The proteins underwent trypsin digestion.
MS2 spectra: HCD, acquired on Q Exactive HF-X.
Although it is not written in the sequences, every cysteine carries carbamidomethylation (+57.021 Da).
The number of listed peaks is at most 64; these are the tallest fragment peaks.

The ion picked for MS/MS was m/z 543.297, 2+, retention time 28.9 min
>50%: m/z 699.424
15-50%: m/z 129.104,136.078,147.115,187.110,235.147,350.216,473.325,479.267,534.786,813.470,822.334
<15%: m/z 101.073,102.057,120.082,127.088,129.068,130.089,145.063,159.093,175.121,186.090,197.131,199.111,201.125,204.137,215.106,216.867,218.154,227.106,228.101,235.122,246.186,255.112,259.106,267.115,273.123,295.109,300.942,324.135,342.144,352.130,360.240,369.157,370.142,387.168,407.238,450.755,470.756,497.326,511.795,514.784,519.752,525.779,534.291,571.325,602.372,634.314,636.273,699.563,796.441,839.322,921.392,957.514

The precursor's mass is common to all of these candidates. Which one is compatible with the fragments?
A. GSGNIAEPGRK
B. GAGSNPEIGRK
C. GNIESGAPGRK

Option B. Count the b and y ions that match: 4 for A, 15 for B and 3 for C.

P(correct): 99%
Annotated peaks: [(101.073, "a2"), (102.057, "imm. E"), (129.068, "b2"), (129.104, "y1-H2O"), (130.089, "y1-NH3"), (145.063, "int. GS"), (147.115, "y1"), (186.090, "b3"), (199.111, "int. PE-CO"), (227.106, "int. PE"), (255.112, "b4-H2O"), (259.106, "int. GSN"), (273.123, "b4"), (350.216, "y6^2"), (360.240, "y3"), (369.157, "b5-H2O"), (370.142, "b5-NH3"), (387.168, "b5"), (407.238, "y7^2"), (450.755, "y8^2"), (470.756, "y9-NH3^2"), (473.325, "y4"), (479.267, "y9^2"), (514.784, "y10^2"), (534.291, "prec-H2O^2"), (534.786, "prec-NH3^2"), (602.372, "y5"), (699.424, "y6"), (796.441, "y7-NH3"), (813.470, "y7")]